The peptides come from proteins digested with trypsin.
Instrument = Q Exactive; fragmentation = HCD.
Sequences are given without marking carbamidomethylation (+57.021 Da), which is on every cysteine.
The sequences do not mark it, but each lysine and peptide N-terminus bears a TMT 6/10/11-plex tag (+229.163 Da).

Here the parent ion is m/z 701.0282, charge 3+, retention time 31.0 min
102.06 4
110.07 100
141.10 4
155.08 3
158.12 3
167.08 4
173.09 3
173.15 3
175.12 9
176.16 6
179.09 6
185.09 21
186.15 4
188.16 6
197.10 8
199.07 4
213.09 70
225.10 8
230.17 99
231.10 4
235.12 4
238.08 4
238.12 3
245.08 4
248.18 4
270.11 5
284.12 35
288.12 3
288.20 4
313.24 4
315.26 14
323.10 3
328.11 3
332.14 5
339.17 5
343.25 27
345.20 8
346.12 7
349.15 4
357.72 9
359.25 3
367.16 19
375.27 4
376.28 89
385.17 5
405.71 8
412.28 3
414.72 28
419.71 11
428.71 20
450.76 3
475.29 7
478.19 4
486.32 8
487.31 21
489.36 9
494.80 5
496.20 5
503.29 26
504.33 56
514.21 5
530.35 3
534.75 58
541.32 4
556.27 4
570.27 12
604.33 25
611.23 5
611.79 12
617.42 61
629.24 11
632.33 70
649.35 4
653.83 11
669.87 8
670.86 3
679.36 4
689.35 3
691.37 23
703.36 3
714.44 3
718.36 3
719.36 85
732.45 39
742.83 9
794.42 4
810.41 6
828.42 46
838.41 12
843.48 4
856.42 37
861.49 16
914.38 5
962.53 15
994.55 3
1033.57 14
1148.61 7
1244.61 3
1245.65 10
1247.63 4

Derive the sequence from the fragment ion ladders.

Precursor: m/z 701.0282; charge: 3+; neutral mass: 2100.063 Da.

Stepping through the y ions from the C-terminus, beginning from water plus a proton (19.018):
y1 376.28: +357.26 = K(+229.16)
y2 504.33: +128.05 = Q
y3 617.42: +113.09 = L/I
y4 732.45: +115.03 = D
y5 861.49: +129.04 = E
y6 962.53: +101.04 = T
y7 1033.57: +71.04 = A
y8 1148.61: +115.04 = D
y9 1245.65: +97.04 = P
Delta mass, final y ion to intact peptide (MH+): 855.42 = residues not identified by this step

The b ions, taken from the N-terminus, build up from a proton (1.007):
b1 343.25: +342.24 = L/I with the terminal +229.16
b2 503.29: +160.04 = C(+57.02)
b3 632.33: +129.04 = E
b4 719.36: +87.03 = S
b5 856.42: +137.06 = H

The spectrum matches LCESHPDATEDLQK, whose calculated mass is 2100.056 Da. Telling L from I takes more than these masses.

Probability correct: 99%
Peak labels: 110.07 is immonium H | 230.17 is tag ion | 376.28 is y1+ | 719.36 is b4+ | 632.33 is b3+ | 213.09 is int. PD | 617.42 is y3+ | 534.75 is b7++ | 504.33 is y2+ | 828.42 is a5+ | 732.45 is y4+ | 856.42 is b5+ | 284.12 is int. PDA | 343.25 is b1+ | 503.29 is b2+ | 604.33 is a3+ | 691.37 is a4+ | 487.31 is y2-NH3+ | 185.09 is int. PD-CO | 428.71 is b5++ | 861.49 is y5+ | 962.53 is y6+ | 1033.57 is y7+ | 315.26 is a1+ | 838.41 is b5-H2O+ | 611.79 is b9-H2O++ | 570.27 is b8++ | 629.24 is int. PDATED | 419.71 is b5-H2O++ | 1245.65 is y9+ | 357.72 is y4-H2O++ | 742.83 is b11++ | 225.10 is int. SH | 197.10 is int. SH-CO | 486.32 is y2-H2O+ | 475.29 is a2+ | 346.12 is int. TED | 1148.61 is y8+ | 270.11 is int. DAT-H2O | 385.17 is int. PDAT | 514.21 is int. PDATE | 843.48 is y5-H2O+ | 231.10 is int. TE | 235.12 is int. HP | 102.06 is immonium E | 245.08 is int. ED | 173.09 is int. AT | 328.11 is int. TED-H2O | 714.44 is y4-H2O+ | 155.08 is int. AT-H2O | 288.12 is int. DAT | 359.25 is y1-NH3+